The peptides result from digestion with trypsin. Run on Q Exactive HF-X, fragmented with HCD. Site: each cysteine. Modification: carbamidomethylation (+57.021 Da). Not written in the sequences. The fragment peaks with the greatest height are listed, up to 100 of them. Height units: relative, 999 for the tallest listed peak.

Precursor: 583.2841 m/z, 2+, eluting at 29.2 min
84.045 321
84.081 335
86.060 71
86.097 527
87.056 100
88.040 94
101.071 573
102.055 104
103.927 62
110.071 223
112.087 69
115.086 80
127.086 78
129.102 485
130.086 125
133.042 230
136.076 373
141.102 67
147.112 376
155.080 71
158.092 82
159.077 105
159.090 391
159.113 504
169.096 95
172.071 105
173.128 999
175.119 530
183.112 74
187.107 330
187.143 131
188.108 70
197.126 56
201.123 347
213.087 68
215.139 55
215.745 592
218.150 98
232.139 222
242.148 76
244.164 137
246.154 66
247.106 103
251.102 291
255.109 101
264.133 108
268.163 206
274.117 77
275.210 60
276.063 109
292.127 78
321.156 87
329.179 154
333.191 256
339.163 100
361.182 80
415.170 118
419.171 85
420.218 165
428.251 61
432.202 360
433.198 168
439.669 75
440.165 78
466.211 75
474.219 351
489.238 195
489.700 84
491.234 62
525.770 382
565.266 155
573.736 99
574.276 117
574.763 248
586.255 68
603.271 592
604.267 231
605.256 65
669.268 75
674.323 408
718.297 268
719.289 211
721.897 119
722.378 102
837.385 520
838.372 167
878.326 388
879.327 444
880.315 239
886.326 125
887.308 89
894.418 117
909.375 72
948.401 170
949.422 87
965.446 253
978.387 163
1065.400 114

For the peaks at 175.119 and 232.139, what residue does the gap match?
The distance between the peaks is 57.020, which fits the residue mass of glycine (G), 57.021.

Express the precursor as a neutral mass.
In daltons, 1164.554, from (m/z − 1.00728) × 2.

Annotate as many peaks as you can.
84.045 is Imm-E-H2O; 86.097 is Imm-L/I; 87.056 is Imm-N; 101.071 is Imm-Q; 102.055 is Imm-E; 112.087 is Imm-R-NH3; 136.076 is Imm-Y; 158.092 is y1-NH3; 173.128 is a2; 175.119 is y1; 183.112 is b2-H2O; 201.123 is b2; 232.139 is y2; 329.179 is b3; 361.182 is y3; 474.219 is y9-H2O^2; 489.238 is y5; 574.276 is p-H2O^2; 574.763 is p-NH3^2; 586.255 is y6-NH3; 674.323 is y7; 837.385 is y8; 948.401 is y9-NH3; 965.446 is y9

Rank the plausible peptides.
SIQYANGAEGR, 99%

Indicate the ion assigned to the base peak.
m/z 173.128 is due to a2, that is, the first 2 residues (SI), charge 1+, minus CO.